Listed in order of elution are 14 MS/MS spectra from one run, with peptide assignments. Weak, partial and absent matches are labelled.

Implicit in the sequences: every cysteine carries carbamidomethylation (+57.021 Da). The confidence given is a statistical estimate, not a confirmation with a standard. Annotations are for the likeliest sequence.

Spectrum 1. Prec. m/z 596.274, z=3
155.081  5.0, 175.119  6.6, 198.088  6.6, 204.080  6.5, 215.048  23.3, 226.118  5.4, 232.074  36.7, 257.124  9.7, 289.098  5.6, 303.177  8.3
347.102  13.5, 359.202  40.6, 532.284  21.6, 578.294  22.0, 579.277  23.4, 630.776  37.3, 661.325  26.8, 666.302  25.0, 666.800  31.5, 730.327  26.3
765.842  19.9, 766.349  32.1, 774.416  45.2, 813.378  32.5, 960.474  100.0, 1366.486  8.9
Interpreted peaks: 359.202 y3 | 630.776 y11++ | 813.378 y7 | 766.349 y14++ iso1 | 666.800 y12++ iso1 | 730.327 y13++ | 666.302 y12++ | 765.842 y14++ | 257.124 b3 | 175.119 y1
Call: GAQAQAPEQAPQNDSPR with a sodium ion in place of a proton (+21.982 Da) (unlocalised) - low

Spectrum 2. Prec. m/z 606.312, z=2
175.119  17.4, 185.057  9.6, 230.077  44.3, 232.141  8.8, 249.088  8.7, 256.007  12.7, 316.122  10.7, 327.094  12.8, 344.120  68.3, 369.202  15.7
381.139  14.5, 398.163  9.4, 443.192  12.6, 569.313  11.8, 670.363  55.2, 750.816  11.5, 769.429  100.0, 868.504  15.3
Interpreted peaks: 769.429 y7 | 344.120 b3 | 670.363 y6 | 230.077 b2 | 175.119 y1 | 369.202 y3 | 868.504 y8 | 327.094 b3-NH3 | 443.192 b4 | 569.313 y5 | 316.122 a3 | 232.141 y2
Call: N[Deamidated]NNVVTSIHGR - moderate; else NN[Deamidated]NVVTSIHGR - very low
The peaks do not settle the modification site.

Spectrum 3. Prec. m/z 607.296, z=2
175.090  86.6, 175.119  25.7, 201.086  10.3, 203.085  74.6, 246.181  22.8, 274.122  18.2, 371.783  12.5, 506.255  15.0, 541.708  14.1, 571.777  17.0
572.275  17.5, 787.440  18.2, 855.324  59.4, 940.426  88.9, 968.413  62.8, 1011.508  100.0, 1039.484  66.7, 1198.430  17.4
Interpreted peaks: 1011.508 y10 | 175.090 a2 | 203.085 b2 | 968.413 b10 | 855.324 b9 | 246.181 y2 | 274.122 b3 | 572.275 y11++ iso1 | 571.777 y11++ | 506.255 y10++
Call: AMAANDTTGLVK, carrying a sodium ion in place of a proton (+21.982 Da) at an undetermined site - low

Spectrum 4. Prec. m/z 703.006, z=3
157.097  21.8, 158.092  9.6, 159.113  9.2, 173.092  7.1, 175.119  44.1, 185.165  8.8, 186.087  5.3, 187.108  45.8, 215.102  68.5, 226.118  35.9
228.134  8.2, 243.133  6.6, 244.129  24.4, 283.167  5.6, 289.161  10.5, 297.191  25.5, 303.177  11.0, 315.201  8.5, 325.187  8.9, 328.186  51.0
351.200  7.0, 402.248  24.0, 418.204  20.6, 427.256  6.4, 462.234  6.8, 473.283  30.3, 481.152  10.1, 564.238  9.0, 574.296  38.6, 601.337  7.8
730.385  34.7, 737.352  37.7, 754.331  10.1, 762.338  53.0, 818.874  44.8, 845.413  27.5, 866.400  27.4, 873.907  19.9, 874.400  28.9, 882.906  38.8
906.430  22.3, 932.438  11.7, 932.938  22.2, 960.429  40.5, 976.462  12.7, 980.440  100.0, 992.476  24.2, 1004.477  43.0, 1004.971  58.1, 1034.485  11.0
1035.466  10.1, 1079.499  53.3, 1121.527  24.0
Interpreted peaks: 1004.971 y18++ iso1 | 762.338 y13++ | 187.108 internal SV | 818.874 y14++ | 175.119 y1 | 1004.477 y18++ | 960.429 y8 | 882.906 y15++ | 226.118 b3-H2O | 730.385 y6 | 473.283 y4 | 874.400 y15-NH3++ | 845.413 y7 | 244.129 b3 | 402.248 y3 | 906.430 b9 | 932.938 y16++ iso1 | 157.097 b2 | 873.907 y15-H2O++ | 932.438 y16++ | 303.177 y2 | 1034.485 b10 | 158.092 y1-NH3 | 159.113 internal SV-CO | 325.187 b4-H2O | 228.134 internal VQ | 601.337 y5 | 186.087 internal NA
Call: VGSVQLNADQLDDEQAVQR + a sodium ion in place of a proton (+21.982 Da) (site open) - high

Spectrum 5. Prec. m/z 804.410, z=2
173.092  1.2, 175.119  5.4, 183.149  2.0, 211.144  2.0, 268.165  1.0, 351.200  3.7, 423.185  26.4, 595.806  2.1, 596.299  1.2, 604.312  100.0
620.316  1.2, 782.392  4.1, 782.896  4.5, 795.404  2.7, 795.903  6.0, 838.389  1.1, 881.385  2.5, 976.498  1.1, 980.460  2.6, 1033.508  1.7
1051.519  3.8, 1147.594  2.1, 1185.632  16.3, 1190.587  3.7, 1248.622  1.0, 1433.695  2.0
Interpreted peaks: 423.185 b4 | 1185.632 y11 | 795.903 prec-NH3++ | 175.119 y1 | 795.404 prec-H2O++ | 1433.695 b14 | 173.092 b2 | 620.316 y5 | 1248.622 b12 | 268.165 b3-H2O
Call: ATIDPLVGAQPYQGR with a sodium ion in place of a proton (+21.982 Da); the site is not settled - low

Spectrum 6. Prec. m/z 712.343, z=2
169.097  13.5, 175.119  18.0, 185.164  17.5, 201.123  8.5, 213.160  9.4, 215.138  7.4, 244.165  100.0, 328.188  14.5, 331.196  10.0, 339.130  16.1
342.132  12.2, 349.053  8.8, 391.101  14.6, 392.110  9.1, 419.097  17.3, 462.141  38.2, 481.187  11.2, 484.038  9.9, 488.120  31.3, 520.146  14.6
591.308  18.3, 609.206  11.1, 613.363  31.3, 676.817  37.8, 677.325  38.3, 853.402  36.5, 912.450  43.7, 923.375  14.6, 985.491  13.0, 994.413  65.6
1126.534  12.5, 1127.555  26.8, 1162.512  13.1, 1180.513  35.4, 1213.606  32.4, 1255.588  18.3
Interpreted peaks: 244.165 y2 | 994.413 b9 | 912.450 y8 | 676.817 y12++ | 1180.513 b11 | 1255.588 y11 | 169.097 b2 | 1162.512 b11-H2O | 1126.534 y10 | 331.196 y3 | 201.123 internal VT | 215.138 internal TL
Call: APEDVTLMDVSPK with a sodium ion in place of a proton (+21.982 Da); the site is not settled - high

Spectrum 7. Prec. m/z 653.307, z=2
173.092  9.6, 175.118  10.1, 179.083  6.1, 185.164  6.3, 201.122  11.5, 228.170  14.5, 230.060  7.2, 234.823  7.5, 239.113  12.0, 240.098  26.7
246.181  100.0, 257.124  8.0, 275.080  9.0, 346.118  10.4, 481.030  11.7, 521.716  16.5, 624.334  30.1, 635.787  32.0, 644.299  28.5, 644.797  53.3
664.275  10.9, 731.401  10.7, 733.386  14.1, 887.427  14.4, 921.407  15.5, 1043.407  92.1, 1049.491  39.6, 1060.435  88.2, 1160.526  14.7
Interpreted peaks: 246.181 y2 | 1043.407 b9-NH3 | 1060.435 b9 | 644.797 prec-NH3++ | 1049.491 y9 | 624.334 y6 | 644.299 prec-H2O++ | 240.098 b2-NH3 | 1160.526 y10-NH3 | 228.170 y2-H2O | 239.113 b2-H2O | 664.275 b5-H2O | 257.124 b2
Call: QQYFDGALDVK, carrying a sodium ion in place of a proton (+21.982 Da) at an undetermined site - low

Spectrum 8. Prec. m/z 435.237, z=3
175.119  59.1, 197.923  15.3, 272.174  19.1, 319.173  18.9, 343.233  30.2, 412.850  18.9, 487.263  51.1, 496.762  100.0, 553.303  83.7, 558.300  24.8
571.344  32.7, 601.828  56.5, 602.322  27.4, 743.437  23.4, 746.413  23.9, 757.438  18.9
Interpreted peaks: 496.762 y10++ | 553.303 y11++ | 175.119 y1 | 601.828 y12++ | 487.263 y5 | 558.300 y6 | 746.413 b7 | 319.173 y3
Call: TPLALLDAPASGR and a sodium ion in place of a proton (+21.982 Da), position not fixed by the fragments - high

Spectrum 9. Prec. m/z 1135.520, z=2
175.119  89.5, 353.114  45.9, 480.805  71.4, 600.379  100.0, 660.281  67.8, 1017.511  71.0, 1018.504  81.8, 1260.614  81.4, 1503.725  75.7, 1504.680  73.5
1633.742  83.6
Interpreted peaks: 600.379 y5 | 175.119 y1 | 1260.614 y11 | 1504.680 y13 | 1017.511 y9
Call: AMGYTLEDQ[Deamidated]GWNMGDIQAIR - moderate; else AMGYTLEDQGWNMGDIQAIR via the M+1 peak - very low
Either deamidation, or the instrument picked a heavier isotope.

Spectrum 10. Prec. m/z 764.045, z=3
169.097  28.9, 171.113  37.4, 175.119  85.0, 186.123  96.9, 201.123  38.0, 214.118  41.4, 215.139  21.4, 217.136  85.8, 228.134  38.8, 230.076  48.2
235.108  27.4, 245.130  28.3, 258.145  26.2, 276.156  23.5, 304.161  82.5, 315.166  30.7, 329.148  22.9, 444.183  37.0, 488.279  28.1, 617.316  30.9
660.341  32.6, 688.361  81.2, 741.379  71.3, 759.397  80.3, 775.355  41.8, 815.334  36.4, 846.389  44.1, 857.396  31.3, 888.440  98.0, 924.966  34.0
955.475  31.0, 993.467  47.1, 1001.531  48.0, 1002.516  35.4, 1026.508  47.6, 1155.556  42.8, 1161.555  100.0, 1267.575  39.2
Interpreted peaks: 1161.555 y10 | 186.123 a2 | 175.119 y1 | 304.161 y2 | 993.467 y8 | 846.389 y7 | 775.355 y6 | 214.118 b2 | 228.134 internal GLG | 660.341 y5
Call: NVIGLGVAGTDMPAFADQLDER via the M+1 peak - high
Formula: C98H157N27O34S | Intensity explained: 34% | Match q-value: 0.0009

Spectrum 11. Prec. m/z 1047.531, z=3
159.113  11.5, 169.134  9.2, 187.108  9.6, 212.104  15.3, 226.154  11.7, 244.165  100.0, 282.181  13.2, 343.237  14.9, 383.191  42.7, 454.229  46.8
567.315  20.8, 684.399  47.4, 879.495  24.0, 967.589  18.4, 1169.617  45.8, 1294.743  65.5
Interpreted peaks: 244.165 y2 | 684.399 y7 | 454.229 b5-H2O | 1169.617 y12 | 383.191 internal DGLP | 567.315 b6-H2O | 343.237 y3 | 282.181 b3-H2O | 226.154 y2-H2O | 159.113 a2 | 187.108 b2
Call: SVIDGLPADVITM[Oxidation]NQATDIDALADNGGLVPK via the M+1 peak - low

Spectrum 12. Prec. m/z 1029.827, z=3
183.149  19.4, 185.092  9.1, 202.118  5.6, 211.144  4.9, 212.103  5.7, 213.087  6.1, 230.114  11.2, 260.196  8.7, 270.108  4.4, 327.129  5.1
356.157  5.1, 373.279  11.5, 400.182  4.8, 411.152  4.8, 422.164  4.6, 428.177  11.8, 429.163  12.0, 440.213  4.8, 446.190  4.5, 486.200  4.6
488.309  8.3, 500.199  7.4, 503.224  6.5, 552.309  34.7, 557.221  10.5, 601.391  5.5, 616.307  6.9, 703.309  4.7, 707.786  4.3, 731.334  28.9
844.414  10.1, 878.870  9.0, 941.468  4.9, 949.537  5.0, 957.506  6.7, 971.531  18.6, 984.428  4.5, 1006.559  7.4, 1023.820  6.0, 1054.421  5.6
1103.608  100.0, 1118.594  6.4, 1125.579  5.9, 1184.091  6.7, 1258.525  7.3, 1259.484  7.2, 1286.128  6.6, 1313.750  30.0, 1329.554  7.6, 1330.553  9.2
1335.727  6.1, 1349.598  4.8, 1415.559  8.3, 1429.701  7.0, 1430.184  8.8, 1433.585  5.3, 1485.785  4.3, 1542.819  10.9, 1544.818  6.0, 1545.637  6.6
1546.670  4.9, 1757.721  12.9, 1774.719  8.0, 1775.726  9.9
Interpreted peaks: -
Call: unidentified

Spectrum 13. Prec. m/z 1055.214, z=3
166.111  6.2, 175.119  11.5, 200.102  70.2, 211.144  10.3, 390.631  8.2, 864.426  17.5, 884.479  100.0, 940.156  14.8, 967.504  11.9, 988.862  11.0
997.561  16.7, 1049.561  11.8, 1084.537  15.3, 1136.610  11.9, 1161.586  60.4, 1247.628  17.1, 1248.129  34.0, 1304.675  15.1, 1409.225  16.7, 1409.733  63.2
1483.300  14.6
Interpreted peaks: 884.479 y8 | 200.102 b2 | 1248.129 y23++ iso1 | 864.426 b8 | 1247.628 y23++ | 1409.225 y26++ | 997.561 y9 | 175.119 y1 | 211.144 internal PL
Call: AQFPLIGDPTHQLTNAFGVHIPEEGLALR plus a sodium ion in place of a proton (+21.982 Da), site not determined - low

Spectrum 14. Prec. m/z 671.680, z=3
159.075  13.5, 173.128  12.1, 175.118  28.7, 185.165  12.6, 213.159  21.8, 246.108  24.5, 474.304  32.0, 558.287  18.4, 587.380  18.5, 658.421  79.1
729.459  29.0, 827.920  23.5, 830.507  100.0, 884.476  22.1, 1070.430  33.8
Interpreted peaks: 830.507 y8 | 658.421 y6 | 1070.430 b11 | 474.304 y4 | 729.459 y7 | 175.118 y1 | 246.108 b3 | 827.920 y16++ | 884.476 y17++ | 587.380 y5 | 159.075 b2
Call: TGSLGDVMAESITAALTVVR and a sodium ion in place of a proton (+21.982 Da), position not fixed by the fragments - high

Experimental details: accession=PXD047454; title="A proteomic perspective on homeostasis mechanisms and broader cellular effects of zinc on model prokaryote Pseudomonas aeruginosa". Source species: Pseudomonas aeruginosa PAO1. Recorded for this sample: material: cells; medium: M9 minimal medium; time: 16 h (mid-log phase). Proteolysis was carried out with trypsin. Mass spectrometer used: Q Exactive.